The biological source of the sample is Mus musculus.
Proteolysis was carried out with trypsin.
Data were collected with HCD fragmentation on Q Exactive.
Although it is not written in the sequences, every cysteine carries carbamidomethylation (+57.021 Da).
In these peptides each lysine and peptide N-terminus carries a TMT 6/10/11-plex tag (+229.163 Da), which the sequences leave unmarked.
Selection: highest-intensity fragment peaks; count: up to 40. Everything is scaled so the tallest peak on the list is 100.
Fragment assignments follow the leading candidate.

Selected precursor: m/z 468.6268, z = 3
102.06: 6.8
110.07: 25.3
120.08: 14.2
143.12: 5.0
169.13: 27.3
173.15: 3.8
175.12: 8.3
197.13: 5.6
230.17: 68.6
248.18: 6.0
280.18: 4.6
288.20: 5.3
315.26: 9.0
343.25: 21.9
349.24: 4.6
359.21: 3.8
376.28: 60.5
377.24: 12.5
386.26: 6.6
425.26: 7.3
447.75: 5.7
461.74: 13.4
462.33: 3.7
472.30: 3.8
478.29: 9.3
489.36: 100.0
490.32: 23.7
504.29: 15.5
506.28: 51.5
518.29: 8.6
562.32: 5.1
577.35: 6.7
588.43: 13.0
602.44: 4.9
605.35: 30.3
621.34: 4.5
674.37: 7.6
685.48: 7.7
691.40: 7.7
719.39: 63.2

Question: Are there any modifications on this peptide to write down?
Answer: Nope.

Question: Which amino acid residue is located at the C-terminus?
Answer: Lysine (K)

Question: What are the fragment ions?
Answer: y1 (376.28); y2 (489.36); y3 (588.43); y4 (685.48); b1 (377.24); b2 (506.28); b3 (605.35); b4 (719.39); a1 (349.24); a2 (478.29); a3 (577.35); int PV-28 (169.13); int PV (197.13); immonium E (102.06); immonium F (120.08); whole tag (230.17)

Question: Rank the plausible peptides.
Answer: FEVNPVLK [99%]

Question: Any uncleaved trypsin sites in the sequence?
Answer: Zero.